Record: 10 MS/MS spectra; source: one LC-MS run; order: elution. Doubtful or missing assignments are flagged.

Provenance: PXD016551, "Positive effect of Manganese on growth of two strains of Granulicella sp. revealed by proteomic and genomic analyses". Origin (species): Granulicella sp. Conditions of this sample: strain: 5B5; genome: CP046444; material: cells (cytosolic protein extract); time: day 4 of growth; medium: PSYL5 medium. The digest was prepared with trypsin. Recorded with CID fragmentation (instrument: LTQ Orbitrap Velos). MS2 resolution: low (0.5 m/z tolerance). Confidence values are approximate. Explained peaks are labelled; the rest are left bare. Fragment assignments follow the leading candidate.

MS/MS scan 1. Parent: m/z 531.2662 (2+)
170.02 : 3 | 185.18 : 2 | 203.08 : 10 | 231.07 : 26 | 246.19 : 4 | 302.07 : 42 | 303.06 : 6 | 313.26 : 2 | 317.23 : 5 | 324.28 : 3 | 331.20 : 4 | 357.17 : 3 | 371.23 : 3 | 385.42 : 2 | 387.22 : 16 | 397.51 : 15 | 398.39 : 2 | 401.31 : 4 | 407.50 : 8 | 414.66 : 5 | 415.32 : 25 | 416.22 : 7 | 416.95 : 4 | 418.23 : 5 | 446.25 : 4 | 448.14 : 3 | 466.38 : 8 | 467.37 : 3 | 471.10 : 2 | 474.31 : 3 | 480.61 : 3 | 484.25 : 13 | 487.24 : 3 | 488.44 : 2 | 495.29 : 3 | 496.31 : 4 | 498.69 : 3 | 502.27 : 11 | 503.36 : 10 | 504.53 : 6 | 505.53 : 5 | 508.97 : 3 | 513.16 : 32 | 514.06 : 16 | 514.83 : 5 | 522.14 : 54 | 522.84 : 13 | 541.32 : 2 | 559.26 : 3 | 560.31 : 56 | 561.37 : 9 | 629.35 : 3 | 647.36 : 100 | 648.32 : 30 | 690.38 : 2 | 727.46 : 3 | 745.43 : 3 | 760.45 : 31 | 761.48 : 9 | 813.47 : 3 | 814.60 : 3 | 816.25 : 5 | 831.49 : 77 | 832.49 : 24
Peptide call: unassigned

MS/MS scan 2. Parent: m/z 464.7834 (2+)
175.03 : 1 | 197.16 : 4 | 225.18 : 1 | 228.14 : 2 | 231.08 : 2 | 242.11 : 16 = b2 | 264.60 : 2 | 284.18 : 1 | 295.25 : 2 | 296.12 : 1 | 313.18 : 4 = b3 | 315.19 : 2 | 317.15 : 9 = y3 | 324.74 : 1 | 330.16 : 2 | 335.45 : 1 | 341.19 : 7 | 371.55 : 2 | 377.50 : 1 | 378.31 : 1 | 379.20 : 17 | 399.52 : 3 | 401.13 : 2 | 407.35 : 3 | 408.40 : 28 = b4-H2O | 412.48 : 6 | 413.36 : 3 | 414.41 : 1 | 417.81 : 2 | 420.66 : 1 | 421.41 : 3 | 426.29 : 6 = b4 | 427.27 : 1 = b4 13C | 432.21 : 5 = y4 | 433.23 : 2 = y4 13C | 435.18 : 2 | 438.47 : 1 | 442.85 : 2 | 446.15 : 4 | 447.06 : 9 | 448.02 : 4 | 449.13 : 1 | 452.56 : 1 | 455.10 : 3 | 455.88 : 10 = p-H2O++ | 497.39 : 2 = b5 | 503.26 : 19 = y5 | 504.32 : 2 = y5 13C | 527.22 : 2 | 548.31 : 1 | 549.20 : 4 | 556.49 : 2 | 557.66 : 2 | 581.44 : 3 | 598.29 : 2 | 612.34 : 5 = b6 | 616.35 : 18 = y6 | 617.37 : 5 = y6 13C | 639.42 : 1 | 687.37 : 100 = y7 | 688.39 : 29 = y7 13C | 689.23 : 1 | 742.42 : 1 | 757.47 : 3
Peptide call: VK(+14.02)ALADAAR
Probability: 75%
Other candidates: something else (25%)

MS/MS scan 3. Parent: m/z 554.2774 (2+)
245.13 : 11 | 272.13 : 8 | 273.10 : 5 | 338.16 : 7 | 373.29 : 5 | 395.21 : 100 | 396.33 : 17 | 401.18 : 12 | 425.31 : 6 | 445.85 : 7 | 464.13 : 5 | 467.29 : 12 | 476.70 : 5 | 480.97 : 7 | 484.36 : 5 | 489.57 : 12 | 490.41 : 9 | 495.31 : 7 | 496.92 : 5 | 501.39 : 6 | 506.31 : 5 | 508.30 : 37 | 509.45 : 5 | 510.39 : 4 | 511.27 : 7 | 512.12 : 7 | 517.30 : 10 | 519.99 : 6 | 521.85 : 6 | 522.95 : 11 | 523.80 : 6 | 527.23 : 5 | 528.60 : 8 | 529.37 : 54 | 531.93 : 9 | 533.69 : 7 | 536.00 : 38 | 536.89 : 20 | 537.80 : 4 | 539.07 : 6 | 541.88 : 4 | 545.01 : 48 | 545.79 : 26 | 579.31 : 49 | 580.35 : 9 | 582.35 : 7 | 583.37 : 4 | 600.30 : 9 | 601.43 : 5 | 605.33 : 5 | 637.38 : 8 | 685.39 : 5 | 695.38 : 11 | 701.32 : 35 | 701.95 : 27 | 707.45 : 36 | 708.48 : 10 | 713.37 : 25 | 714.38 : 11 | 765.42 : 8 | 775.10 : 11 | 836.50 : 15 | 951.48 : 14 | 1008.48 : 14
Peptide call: unassigned

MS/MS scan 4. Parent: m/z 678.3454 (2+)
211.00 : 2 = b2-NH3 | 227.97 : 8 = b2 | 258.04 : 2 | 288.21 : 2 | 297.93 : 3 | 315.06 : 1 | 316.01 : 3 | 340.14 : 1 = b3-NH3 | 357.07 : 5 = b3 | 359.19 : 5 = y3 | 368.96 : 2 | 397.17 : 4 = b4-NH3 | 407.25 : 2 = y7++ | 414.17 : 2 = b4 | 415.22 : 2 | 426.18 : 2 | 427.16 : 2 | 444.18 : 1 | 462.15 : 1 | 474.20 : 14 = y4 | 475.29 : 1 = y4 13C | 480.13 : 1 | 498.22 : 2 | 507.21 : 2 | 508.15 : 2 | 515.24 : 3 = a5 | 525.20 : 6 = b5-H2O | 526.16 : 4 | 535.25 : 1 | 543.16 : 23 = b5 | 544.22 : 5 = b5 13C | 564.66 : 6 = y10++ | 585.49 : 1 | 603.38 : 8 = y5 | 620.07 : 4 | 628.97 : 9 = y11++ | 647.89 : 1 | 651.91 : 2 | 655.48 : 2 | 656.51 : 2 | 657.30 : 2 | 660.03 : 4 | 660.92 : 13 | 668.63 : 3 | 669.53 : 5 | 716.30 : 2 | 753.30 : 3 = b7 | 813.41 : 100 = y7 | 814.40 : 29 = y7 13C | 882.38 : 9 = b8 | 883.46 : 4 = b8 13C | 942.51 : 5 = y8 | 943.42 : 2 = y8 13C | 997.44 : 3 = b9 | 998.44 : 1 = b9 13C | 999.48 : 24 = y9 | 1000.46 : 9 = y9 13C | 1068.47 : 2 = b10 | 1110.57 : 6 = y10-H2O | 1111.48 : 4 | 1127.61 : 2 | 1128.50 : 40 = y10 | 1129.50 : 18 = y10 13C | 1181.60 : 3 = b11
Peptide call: VQEGEPLEN(+0.98)ALR
Probability: 99%
Monoisotopic mass: 1354.6729 Da; Intensity explained: 82%

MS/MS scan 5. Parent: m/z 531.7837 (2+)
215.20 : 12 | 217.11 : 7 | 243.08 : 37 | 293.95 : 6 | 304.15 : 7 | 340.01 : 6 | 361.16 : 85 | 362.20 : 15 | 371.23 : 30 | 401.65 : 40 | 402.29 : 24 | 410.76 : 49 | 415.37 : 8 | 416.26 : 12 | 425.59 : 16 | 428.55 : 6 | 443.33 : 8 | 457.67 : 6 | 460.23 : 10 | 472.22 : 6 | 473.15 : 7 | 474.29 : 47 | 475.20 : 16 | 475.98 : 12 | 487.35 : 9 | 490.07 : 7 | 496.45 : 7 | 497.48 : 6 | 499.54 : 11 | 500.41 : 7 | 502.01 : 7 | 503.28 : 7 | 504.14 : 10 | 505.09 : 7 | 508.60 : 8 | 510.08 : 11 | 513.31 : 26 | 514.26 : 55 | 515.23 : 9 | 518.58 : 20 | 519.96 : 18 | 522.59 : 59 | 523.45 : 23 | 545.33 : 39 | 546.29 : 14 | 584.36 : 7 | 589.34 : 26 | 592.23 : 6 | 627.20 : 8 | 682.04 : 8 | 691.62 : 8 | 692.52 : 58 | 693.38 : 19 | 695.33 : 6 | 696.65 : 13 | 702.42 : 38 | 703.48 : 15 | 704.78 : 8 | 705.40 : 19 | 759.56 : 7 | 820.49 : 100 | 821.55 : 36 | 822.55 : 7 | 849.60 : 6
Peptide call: no peptide assigned

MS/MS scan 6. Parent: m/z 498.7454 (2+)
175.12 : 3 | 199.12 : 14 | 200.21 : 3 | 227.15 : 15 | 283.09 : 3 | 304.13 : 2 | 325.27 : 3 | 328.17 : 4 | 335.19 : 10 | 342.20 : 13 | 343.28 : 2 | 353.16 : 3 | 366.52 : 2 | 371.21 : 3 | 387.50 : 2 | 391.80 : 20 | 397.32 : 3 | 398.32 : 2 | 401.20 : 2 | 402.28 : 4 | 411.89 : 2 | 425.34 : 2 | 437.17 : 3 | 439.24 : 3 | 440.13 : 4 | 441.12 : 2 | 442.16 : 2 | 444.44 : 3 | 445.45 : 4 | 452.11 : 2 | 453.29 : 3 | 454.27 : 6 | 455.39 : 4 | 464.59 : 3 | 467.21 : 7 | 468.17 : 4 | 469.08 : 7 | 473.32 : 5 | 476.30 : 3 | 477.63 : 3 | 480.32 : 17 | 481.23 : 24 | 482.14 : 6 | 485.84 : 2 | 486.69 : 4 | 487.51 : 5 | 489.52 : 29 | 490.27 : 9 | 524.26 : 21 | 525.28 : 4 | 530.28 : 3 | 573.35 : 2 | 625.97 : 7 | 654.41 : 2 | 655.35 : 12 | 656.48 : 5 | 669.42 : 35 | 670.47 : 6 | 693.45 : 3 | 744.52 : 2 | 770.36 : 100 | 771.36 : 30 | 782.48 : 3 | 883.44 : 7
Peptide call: unassigned

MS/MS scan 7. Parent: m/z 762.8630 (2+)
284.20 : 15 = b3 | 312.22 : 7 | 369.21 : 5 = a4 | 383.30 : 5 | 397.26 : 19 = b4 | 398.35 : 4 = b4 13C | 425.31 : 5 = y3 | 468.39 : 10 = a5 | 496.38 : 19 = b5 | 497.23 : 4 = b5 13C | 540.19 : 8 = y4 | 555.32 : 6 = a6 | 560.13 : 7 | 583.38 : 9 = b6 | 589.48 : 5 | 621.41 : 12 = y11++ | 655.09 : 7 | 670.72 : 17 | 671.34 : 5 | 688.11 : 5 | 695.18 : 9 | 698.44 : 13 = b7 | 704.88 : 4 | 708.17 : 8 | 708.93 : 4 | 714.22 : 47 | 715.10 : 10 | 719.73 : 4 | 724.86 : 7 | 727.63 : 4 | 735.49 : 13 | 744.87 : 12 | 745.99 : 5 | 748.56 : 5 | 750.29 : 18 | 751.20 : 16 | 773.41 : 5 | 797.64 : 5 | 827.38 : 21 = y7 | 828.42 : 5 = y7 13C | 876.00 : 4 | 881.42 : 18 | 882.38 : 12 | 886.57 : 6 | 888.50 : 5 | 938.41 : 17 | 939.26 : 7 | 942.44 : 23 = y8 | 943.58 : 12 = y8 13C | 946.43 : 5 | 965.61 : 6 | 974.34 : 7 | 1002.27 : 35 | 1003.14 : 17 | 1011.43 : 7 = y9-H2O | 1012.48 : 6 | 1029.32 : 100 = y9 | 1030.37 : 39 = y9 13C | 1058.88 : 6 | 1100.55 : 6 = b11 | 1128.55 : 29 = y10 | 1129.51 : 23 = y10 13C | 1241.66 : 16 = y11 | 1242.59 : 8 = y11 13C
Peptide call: AIVLVSDGDDN(+0.98)YSR
Probability: 98%
Monoisotopic mass: 1523.7104 Da; Intensity explained: 52%

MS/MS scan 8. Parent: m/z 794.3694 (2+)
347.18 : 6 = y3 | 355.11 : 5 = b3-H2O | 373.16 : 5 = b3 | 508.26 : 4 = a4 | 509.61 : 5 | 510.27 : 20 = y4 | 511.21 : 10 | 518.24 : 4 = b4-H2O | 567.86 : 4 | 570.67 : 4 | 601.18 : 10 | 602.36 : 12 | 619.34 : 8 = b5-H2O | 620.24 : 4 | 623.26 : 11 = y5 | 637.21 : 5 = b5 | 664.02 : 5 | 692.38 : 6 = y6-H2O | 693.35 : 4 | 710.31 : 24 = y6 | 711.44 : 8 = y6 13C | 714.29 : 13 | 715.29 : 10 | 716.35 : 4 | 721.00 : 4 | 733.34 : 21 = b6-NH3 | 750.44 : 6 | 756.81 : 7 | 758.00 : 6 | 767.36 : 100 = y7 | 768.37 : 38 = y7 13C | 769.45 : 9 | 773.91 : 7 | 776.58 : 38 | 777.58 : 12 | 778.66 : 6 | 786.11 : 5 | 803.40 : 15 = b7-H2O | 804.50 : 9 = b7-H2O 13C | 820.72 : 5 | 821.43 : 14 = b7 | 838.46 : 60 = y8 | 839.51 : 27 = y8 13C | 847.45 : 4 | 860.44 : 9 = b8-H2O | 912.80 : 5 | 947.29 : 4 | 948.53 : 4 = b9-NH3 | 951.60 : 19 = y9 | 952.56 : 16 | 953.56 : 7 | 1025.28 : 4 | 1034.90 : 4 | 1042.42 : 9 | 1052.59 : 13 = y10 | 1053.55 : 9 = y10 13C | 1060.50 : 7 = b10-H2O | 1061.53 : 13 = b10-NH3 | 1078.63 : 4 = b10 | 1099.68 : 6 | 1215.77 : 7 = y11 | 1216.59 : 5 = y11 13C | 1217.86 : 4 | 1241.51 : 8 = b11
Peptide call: ENEYTLAGSIYN(+0.98)GR
Probability: 95%
Monoisotopic mass: 1586.7213 Da; Intensity explained: 66%

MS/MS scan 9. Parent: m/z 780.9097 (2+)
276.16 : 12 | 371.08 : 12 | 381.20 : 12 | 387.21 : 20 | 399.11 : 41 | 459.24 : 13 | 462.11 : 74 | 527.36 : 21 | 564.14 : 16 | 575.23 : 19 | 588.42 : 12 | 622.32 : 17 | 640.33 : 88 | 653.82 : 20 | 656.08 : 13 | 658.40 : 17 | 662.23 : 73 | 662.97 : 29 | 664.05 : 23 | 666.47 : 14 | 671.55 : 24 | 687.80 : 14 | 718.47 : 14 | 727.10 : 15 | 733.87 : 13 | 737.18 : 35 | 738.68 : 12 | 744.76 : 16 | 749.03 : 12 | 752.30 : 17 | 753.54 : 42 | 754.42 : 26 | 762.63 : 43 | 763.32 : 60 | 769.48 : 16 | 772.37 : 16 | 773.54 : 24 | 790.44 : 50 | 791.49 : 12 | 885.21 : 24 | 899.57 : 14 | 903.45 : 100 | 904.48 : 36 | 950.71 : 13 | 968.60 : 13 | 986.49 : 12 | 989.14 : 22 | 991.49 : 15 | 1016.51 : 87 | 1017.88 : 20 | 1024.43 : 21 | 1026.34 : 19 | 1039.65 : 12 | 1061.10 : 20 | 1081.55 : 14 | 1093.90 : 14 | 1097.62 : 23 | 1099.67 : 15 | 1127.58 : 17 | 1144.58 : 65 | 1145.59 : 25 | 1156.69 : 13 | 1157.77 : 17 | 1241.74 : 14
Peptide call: unidentified

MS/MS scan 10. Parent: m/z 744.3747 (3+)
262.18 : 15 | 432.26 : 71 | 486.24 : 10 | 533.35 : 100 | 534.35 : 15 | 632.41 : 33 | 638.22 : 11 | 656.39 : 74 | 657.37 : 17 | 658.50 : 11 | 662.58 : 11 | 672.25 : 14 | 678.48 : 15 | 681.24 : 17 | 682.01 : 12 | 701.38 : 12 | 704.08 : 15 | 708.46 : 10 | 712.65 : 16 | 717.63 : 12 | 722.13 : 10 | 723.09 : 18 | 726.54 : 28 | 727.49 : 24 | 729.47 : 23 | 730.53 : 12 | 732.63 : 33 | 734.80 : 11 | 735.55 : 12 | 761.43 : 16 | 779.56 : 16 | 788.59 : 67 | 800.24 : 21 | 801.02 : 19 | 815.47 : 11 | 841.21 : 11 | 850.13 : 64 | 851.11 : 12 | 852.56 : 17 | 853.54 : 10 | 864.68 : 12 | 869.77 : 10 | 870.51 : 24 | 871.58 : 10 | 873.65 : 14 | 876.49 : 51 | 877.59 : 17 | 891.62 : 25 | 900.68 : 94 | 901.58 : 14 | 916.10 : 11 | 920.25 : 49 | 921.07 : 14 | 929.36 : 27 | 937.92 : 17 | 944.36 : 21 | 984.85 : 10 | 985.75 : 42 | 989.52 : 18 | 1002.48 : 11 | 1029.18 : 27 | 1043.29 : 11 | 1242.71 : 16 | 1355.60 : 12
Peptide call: no confident match